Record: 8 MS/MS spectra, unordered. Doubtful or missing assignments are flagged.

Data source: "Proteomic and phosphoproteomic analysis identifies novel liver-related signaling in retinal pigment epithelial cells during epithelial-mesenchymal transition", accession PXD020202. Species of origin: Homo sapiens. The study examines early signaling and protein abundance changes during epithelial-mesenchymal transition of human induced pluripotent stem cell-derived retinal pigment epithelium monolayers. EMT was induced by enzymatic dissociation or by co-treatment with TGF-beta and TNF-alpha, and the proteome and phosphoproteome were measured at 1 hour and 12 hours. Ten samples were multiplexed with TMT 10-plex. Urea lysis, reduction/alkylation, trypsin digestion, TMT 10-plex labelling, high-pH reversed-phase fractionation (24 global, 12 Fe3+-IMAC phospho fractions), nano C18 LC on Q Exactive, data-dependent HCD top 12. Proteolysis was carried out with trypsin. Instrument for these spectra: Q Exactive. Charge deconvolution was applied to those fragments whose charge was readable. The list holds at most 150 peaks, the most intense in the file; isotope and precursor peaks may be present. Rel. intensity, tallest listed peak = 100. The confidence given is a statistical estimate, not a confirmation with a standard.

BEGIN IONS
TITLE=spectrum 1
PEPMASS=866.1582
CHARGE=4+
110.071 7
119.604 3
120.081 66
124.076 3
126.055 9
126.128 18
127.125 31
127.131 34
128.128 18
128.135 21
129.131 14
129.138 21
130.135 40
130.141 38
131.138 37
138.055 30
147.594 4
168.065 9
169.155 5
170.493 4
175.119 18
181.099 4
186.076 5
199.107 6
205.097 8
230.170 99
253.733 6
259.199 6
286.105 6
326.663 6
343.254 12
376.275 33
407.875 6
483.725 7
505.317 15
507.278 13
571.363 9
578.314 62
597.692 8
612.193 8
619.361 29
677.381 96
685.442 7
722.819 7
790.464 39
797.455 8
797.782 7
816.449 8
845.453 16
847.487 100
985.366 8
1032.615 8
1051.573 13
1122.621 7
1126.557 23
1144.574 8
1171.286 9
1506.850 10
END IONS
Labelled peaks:
imm(H) 110.071
imm(F) 120.081
reporter ion 126.128
reporter ion 127.125
reporter ion 127.131
reporter ion 128.128
reporter ion 128.135
reporter ion 129.131
reporter ion 129.138
reporter ion 130.135
reporter ion 130.141
reporter ion 131.138
internal PT-H2O 181.099
internal PT 199.107
internal GF 205.097
whole tag 230.170
y1 376.275
y2 505.317
b2 507.278
b3 578.314
y3 619.361
b4 677.381
b5 790.464
y5 845.453
b6 847.487
b8 1051.573
b9 1122.621
y8-H3PO4 1126.557
Leading candidate: (+229.16)-YNAVLGFGALT(+79.97)PTSPQSSHPDS(+79.97)PENEK(+229.16)
Probability correct: 20%
Could also be: (+229.16)-YNAVLGFGALTPTS(+79.97)PQSSHPDS(+79.97)PENEK(+229.16) - 15%; (+229.16)-YNAVLGFGALT(+79.97)PTS(+79.97)PQSSHPDSPENEK(+229.16) - 10%; (+229.16)-YNAVLGFGALTPTSPQSS(+79.97)HPDS(+79.97)PENEK(+229.16) - 5%
Same sequence; the site is what is uncertain.

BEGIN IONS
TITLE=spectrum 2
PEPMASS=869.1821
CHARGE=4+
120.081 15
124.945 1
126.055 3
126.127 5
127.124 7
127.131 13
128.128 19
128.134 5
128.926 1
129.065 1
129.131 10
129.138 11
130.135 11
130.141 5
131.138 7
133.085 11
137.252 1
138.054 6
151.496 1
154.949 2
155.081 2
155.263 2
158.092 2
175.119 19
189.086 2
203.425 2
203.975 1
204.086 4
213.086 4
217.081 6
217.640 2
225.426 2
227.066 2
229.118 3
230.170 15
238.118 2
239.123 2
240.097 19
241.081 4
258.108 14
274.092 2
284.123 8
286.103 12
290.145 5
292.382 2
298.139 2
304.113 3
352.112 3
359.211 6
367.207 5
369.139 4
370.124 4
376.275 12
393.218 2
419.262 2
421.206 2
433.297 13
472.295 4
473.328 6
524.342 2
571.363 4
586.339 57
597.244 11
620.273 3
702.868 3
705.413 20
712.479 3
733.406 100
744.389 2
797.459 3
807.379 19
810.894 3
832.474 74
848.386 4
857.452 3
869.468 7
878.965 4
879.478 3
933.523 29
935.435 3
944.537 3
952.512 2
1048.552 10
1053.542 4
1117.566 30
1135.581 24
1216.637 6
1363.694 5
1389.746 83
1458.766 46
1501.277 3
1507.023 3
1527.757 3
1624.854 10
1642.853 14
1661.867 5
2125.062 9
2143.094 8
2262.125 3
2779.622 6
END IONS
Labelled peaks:
imm(F) 120.081
reporter ion 126.127
reporter ion 127.124
reporter ion 127.131
reporter ion 128.128
reporter ion 128.134
reporter ion 129.131
reporter ion 129.138
reporter ion 130.135
reporter ion 130.141
reporter ion 131.138
y1-NH3 158.092
y1 175.119
internal TD-CO 189.086
internal TD 217.081
internal VE 229.118
whole tag 230.170
internal EQ-H2O 240.097
internal EQ 258.108
internal TDS-H2O 286.103
y2 290.145
internal TDS 304.113
b1 359.211
b2 472.295
b3 586.339
y4 597.244
a4 705.413
b4 733.406
y6 807.379
b5 832.474
b6 933.523
y7 935.435
b7 1048.552
b8-H2O 1117.566
b8 1135.581
b9-H2O 1216.637
b10 1363.694
y9 1389.746
y10-H3PO4 1458.766
y12-H3PO4 1642.853
Leading candidate: (+229.16)-ELNFVTDSVEQELPSS(+79.97)PK(+229.16)QPIC(+57.02)FDR
Probability correct: 90%
Could also be: (+229.16)-ELNFVTDSVEQELPS(+79.97)SPK(+229.16)QPIC(+57.02)FDR - 10%
Same sequence; the site is what is uncertain.
Mods: a TMT 6/10/11-plex tag on the N-terminus, phosphorylation on S16, a TMT 6/10/11-plex tag on K18 and carbamidomethylation on C22
Theoretical neutral mass: 3472.6991 Da
Matched intensity: 77%
Stretches of unproven order: V9-E10, Q11-S16, P17-K18, P20-I21, C22-F23

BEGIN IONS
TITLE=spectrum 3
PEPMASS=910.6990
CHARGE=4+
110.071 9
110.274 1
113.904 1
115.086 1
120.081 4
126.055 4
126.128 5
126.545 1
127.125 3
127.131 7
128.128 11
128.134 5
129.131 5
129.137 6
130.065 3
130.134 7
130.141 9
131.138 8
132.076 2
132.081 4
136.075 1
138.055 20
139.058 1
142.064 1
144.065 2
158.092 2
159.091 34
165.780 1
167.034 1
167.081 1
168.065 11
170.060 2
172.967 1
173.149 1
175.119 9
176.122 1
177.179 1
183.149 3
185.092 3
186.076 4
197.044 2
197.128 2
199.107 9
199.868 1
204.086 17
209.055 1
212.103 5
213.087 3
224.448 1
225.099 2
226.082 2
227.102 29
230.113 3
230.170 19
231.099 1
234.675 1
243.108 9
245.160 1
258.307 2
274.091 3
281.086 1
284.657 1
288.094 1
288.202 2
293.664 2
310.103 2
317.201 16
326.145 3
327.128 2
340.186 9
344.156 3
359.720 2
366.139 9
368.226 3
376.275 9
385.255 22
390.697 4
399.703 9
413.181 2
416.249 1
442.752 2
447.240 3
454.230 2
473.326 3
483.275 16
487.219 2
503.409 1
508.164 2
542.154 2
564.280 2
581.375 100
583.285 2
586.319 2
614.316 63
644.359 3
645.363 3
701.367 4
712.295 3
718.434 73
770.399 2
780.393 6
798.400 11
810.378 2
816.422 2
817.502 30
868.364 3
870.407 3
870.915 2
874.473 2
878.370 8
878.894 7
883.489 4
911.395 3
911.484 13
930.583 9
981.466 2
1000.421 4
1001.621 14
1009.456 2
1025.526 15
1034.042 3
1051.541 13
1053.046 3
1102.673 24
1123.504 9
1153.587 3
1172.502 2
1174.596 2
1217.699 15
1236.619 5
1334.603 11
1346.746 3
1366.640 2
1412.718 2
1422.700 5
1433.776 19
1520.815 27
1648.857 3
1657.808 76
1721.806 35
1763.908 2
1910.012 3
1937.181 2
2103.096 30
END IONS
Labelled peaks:
imm(H) 110.071
reporter ion 126.128
reporter ion 127.125
reporter ion 127.131
reporter ion 128.128
reporter ion 128.134
reporter ion 129.131
reporter ion 129.137
reporter ion 130.134
reporter ion 130.141
reporter ion 131.138
y1-NH3 158.092
imm(W) 159.091
internal PS-H2O 167.081
y1 175.119
y1 iso1 176.122
internal PS 185.092
internal PV 197.128
internal PE-CO 199.107
internal QT-H2O 212.103
internal PE 227.102
internal QT 230.113
whole tag 230.170
internal NQ 243.108
y2 288.202
b1 317.201
internal NQT-H2O 326.145
internal PEL 340.186
internal NQT 344.156
y6++ 359.720
y10+++ 368.226
y3 385.255
internal WPE 413.181
internal PELN 454.230
b3-H3PO4 483.275
y5 581.375
b4-H3PO4 614.316
y19+++ 701.367
b4 712.295
y6 718.434
b6-H3PO4 798.400
y15-NH3++ 816.422
y7 817.502
b6-H2O 878.370
y8 930.583
a7 981.466
y9 1001.621
b7 1009.456
b8-H3PO4 1025.526
y19++ 1051.541
y10 1102.673
b8 1123.504
b9-H3PO4 1153.587
y11 1217.699
b10-H2O 1334.603
y12 1346.746
y13 1433.776
y14 1520.815
y15 1648.857
Leading candidate: (+229.16)-SPS(+79.97)MPSLNQTWPELNQSSEDTAIVHPVPIR
Probability correct: 98%
Mods: a TMT 6/10/11-plex tag on the N-terminus and phosphorylation on S3
Theoretical neutral mass: 3638.7643 Da
Matched intensity: 65%
Stretches of unproven order: P2-M4, P5-L7, Q9-W11, P12-N15, P26-V27

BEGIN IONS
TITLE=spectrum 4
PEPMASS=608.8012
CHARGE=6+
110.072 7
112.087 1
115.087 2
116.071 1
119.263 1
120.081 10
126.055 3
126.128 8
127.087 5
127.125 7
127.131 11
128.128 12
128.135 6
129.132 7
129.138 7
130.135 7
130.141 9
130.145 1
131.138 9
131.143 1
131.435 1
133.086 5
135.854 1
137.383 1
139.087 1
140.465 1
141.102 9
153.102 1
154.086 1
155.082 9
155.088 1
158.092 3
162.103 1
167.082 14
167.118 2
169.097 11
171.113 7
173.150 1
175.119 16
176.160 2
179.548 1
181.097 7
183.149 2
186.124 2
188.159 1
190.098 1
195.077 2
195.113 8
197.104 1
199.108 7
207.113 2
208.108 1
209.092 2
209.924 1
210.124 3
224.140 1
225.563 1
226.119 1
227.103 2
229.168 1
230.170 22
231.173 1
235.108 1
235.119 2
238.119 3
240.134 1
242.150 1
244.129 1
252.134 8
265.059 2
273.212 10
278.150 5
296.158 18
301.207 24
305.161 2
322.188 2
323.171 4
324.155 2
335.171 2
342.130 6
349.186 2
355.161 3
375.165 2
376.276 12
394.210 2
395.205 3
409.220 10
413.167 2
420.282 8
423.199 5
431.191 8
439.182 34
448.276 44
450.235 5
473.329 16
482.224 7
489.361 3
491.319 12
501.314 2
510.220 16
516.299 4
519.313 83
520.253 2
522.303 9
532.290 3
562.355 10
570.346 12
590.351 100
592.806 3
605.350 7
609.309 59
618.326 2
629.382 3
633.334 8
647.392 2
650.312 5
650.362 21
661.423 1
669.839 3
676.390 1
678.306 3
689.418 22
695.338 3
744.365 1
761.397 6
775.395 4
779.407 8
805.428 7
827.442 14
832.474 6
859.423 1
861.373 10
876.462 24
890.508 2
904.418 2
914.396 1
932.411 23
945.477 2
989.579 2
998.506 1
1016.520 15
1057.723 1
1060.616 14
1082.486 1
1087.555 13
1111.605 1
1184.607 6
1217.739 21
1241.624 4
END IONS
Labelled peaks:
imm(H) 110.072
imm(R-NH3) 112.087
imm(F) 120.081
reporter ion 126.128
internal PG-CO 127.087
reporter ion 127.125
reporter ion 127.131
reporter ion 128.128
reporter ion 128.135
reporter ion 129.132
reporter ion 129.138
reporter ion 130.135
reporter ion 130.141
reporter ion 130.145
reporter ion 131.138
reporter ion 131.143
internal AP-CO 141.102
internal PG 155.082
y1-NH3 158.092
internal PP-CO 167.118
internal AP 169.097
internal AV 171.113
y1 175.119
internal PT-H2O 181.097
internal PP 195.113
internal PT 199.108
internal SF-CO 207.113
internal PE-H2O 209.092
internal QP 226.119
internal PE 227.103
whole tag 230.170
whole tag iso1 231.173
internal SF 235.108
internal HP 235.119
internal APA 240.134
internal QL 242.150
internal PGP 252.134
internal S(+79.97)P 265.059
a1 273.212
internal PPT-H2O 278.150
internal PPT 296.158
b1 301.207
y2-NH3 305.161
y2 322.188
internal QPP 323.171
internal PPE 324.155
internal PED 342.130
internal PEQ 355.161
internal PAQP 394.210
y3 409.220
internal PEDA 413.167
a2 420.282
internal PTSH 423.199
internal PPED 439.182
b2 448.276
internal PPTPG 450.235
a3 491.319
internal PPEDA 510.220
b3 519.313
internal PTSHP 520.253
y4 522.303
a4 562.355
b4 590.351
y11-H3PO4++ 592.806
y5-NH3 633.334
y5 650.362
a5 661.423
y13-H3PO4++ 669.839
b5 689.418
y6-H2O 761.397
b13++ 775.395
y6 779.407
y7 876.462
y8-H3PO4 945.477
b18-H2O++ 998.506
y9-H3PO4 1016.520
y10-H3PO4 1087.555
b9 1111.605
y11-H3PO4 1184.607
y12-H3PO4 1241.624
Leading candidate: (+229.16)-AFAAVPTSHPPEDAPAQPPTPGPAAS(+79.97)PEQLSFR
Probability correct: 99%
Mods: a TMT 6/10/11-plex tag on the N-terminus and phosphorylation on S26
Theoretical neutral mass: 3646.7660 Da
Matched intensity: 71%
Stretches of unproven order: P6-H9, P10-D13, A14-S26

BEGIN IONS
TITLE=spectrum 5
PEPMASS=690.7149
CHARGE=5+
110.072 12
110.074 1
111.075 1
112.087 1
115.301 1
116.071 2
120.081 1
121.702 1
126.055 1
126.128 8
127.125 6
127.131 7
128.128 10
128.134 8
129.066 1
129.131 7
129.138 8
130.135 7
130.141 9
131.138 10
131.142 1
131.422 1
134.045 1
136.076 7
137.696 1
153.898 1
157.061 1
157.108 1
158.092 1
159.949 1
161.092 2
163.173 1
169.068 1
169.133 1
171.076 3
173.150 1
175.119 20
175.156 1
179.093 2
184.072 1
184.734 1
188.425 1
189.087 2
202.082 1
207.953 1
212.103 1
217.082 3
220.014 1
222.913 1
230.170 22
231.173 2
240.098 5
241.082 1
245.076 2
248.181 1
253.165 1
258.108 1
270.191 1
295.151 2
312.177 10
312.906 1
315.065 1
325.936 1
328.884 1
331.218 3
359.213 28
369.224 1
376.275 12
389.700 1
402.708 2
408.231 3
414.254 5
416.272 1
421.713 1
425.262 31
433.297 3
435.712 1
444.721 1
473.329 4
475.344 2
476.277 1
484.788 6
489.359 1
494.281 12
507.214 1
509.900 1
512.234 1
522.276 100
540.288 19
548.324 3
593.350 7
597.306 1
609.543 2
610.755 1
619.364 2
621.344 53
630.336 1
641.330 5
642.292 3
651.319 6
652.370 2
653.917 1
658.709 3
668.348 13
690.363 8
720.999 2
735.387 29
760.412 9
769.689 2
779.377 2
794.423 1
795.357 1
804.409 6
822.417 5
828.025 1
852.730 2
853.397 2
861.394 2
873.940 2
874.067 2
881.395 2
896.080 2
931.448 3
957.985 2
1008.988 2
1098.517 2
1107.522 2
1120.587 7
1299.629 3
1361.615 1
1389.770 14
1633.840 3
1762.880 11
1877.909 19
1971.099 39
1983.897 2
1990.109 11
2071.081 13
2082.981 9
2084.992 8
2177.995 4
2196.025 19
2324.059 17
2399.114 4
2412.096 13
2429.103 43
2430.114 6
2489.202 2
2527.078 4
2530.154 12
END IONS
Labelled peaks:
imm(H) 110.072
imm(H) iso1 111.075
imm(R-NH3) 112.087
reporter ion 126.128
reporter ion 127.125
reporter ion 127.131
reporter ion 128.128
reporter ion 128.134
reporter ion 129.131
reporter ion 129.138
reporter ion 130.135
reporter ion 130.141
reporter ion 131.138
reporter ion 131.142
imm(Y) 136.076
y1-H2O 157.108
y1-NH3 158.092
internal ST-CO 161.092
internal ST-H2O 171.076
y1 175.119
internal NS-H2O 184.072
internal ST 189.087
internal NS 202.082
internal ES 217.082
whole tag 230.170
whole tag iso1 231.173
internal DE 245.076
internal IR 270.191
y2-NH3 295.151
y2 312.177
a1 331.218
b1 359.213
y6-H2O++ 389.700
y3-NH3 408.231
y3 425.262
a2 494.281
b2 522.276
y4 540.288
a3 593.350
b3 621.344
y10-NH3++ 630.336
y5-NH3 651.319
y5 668.348
b4 735.387
y6-NH3 779.377
a5 794.423
b12-H3PO4++ 795.357
b5-H2O 804.409
b5 822.417
y9 1120.587
y11 1389.770
y13 1633.840
y14 1762.880
y15 1877.909
y20-H3PO4 2429.103
y20-H3PO4 iso1 2430.114
y20 2527.078
y21-H3PO4 2530.154
Leading candidate: (+229.16)-EYVNSTS(+79.97)EESHDEDEIRPVQQQDLHR
Probability correct: 60%
Could also be: (+229.16)-EYVNSTSEES(+79.97)HDEDEIRPVQQQDLHR - 35%
Same sequence; the site is what is uncertain.

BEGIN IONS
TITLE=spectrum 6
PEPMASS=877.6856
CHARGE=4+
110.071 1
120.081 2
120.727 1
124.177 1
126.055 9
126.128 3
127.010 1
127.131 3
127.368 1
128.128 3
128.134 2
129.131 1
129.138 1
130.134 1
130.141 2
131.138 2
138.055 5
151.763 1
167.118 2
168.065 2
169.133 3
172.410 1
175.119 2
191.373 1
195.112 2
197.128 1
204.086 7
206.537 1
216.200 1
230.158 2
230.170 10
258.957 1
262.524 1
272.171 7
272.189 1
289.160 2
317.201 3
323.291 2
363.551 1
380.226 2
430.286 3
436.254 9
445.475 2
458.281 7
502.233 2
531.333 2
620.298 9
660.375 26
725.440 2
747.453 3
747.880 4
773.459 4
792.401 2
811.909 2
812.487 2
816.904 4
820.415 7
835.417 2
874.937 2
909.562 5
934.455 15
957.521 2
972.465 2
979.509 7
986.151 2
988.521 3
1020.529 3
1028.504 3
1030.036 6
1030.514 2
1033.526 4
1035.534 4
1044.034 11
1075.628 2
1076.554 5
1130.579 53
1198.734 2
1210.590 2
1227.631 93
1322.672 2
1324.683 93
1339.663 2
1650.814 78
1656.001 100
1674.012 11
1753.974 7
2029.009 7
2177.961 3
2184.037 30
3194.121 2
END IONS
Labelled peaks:
imm(F) 120.081
reporter ion 126.128
reporter ion 127.131
reporter ion 128.128
reporter ion 128.134
reporter ion 129.131
reporter ion 129.138
reporter ion 130.134
reporter ion 130.141
reporter ion 131.138
internal PP-CO 167.118
internal PV-CO 169.133
y1 175.119
internal PP 195.112
internal PV 197.128
whole tag 230.170
y2 289.160
b1 317.201
b2 430.286
internal PPLQ 436.254
b3 531.333
y5 620.298
b4 660.375
b11++ 747.880
b5 773.459
y7 820.415
y8 934.455
b16-H3PO4++ 979.509
y9 1033.526
y10 1130.579
y11 1227.631
y12 1324.683
b13-H3PO4 1650.814
b17 2184.037
Leading candidate: (+229.16)-SLTEISTDFDRSS(+79.97)PPLQPPPVNSLTTENR
Probability correct: 75%
Could also be: (+229.16)-SLTEISTDFDRS(+79.97)SPPLQPPPVNSLTTENR - 20%
Same sequence; the site is what is uncertain.

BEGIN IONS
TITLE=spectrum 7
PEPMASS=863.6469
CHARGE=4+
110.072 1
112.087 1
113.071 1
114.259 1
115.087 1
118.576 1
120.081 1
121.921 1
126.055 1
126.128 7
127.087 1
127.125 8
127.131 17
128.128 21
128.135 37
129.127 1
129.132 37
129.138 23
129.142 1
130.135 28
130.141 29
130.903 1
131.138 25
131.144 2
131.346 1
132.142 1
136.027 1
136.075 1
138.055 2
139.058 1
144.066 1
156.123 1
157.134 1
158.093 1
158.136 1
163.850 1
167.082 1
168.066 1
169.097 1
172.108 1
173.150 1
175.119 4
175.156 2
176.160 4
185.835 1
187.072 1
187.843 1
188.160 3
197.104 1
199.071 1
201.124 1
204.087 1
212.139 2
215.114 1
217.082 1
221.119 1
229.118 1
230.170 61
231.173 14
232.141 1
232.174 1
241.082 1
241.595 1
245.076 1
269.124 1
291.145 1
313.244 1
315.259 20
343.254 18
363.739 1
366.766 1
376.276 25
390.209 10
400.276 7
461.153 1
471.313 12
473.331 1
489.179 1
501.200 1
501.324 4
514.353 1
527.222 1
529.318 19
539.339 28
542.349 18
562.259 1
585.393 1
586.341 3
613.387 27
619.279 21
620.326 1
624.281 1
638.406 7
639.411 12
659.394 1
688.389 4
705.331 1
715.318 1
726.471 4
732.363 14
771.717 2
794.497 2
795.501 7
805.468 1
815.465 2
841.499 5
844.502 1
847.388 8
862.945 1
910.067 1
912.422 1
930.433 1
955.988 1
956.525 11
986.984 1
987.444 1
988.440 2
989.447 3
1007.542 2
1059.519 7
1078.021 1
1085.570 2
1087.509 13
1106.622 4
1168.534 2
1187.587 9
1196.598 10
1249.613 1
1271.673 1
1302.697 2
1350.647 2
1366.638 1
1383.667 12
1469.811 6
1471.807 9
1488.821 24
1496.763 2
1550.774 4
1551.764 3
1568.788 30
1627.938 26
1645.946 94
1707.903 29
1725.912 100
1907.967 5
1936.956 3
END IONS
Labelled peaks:
imm(R-NH3) 112.087
reporter ion 126.128
reporter ion 127.125
reporter ion 127.131
reporter ion 128.128
reporter ion 128.135
reporter ion 129.127
reporter ion 129.132
reporter ion 129.138
reporter ion 129.142
reporter ion 130.135
reporter ion 130.141
reporter ion 131.138
reporter ion 131.144
reporter ion iso1 132.142
y1-NH3 158.093
y1 175.119
y2-NH3 215.114
whole tag 230.170
whole tag iso1 231.173
y2 232.141
whole tag iso2 232.174
internal PGN 269.124
a1 315.259
b1 343.254
y4 390.209
b2 471.313
a3 514.353
b3 542.349
y6 562.259
a4 585.393
b4 613.387
y7 619.279
b5 726.471
y8 732.363
b6 841.499
y9 847.388
b7 956.525
b8 1085.570
b9-H2O 1196.598
Leading candidate: (+229.16)-LQAALDDEEAGGRPAM(+15.99)EPGNGS(+79.97)LDLGGDSAGR
Probability correct: 90%
Mods: a TMT 6/10/11-plex tag on the N-terminus, oxidation on M16 and phosphorylation on S22
Theoretical neutral mass: 3450.5562 Da
Matched intensity: 47%
Stretches of unproven order: E9-L23, G27-D28, S29-A30

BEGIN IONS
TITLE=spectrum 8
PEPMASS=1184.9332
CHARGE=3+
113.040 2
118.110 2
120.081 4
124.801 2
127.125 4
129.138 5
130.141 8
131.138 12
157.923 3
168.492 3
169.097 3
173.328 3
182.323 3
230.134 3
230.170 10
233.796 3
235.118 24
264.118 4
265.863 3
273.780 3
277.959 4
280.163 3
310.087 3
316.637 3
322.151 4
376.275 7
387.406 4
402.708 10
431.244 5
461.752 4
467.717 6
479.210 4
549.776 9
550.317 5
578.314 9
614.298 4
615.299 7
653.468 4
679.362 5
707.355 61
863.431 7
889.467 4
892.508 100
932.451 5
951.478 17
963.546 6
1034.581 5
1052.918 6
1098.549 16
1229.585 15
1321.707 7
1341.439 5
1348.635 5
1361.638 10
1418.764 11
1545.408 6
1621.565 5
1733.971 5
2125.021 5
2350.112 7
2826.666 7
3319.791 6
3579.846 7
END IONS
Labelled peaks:
imm(F) 120.081
reporter ion 127.125
reporter ion 129.138
reporter ion 130.141
reporter ion 131.138
internal PA 169.097
whole tag 230.170
internal PH 235.118
internal PHS 322.151
y1 376.275
b2 431.244
a3 550.317
b3 578.314
a4 679.362
b4 707.355
y5 892.508
b6 951.478
y6 963.546
y7 1034.581
b7 1098.549
b8 1229.585
y9 1321.707
y10 1418.764
Leading candidate: (+229.16)-SNFEPFFMMIATPAPHSPWTAAPQYQK(+229.16)
Probability correct: 90%
Mods: a TMT 6/10/11-plex tag on the N-terminus and a TMT 6/10/11-plex tag on K27
Theoretical neutral mass: 3551.7776 Da
Matched intensity: 64%
Stretches of unproven order: S1-N2, P5-F6, M9-S17, W19-T20, P23-Q26